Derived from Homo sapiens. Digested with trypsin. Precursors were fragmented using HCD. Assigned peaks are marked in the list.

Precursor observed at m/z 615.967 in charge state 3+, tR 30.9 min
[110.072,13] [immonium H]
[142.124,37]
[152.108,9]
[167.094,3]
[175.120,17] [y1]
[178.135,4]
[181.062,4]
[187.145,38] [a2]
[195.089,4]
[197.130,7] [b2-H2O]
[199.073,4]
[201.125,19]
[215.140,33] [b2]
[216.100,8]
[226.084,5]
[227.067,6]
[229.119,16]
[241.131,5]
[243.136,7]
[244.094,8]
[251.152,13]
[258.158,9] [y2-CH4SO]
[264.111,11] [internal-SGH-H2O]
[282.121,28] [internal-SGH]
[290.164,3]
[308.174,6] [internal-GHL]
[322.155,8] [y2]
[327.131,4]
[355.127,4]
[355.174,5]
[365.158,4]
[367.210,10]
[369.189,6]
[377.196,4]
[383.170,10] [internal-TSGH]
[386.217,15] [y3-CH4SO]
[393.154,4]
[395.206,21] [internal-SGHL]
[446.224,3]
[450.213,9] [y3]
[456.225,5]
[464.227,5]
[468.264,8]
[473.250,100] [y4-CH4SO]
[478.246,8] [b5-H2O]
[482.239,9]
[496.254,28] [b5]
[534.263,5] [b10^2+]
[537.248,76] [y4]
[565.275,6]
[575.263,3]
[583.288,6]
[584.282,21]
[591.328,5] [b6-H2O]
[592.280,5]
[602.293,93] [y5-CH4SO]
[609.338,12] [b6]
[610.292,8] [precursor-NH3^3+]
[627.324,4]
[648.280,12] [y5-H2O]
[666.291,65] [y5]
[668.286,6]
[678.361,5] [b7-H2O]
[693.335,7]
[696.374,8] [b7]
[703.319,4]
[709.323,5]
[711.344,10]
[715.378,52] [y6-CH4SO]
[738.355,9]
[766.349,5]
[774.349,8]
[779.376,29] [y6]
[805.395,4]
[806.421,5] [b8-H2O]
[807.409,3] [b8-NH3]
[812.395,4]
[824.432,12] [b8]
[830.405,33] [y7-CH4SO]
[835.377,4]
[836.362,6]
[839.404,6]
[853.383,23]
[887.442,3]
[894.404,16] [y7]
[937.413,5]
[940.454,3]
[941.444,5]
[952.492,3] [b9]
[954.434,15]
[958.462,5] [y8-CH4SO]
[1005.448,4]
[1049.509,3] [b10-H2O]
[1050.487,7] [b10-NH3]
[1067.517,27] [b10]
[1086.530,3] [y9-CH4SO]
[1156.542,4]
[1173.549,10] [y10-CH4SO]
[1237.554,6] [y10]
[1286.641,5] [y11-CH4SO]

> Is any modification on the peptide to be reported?
Yes, the peptide has oxidation on M15.

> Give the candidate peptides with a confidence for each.
ITSGHLSQQDLESQM[+15.9949]R - 99%

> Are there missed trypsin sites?
None were missed.

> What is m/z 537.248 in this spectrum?
You are looking at y4 at m/z 537.248, which corresponds to the last 4 residues (SQMR), charge 1+.

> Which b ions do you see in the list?
b2, b5, b6, b7, b8, b9 and b10.

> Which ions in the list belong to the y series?
y1, y2, y3, y4, y5, y6, y7 and y10.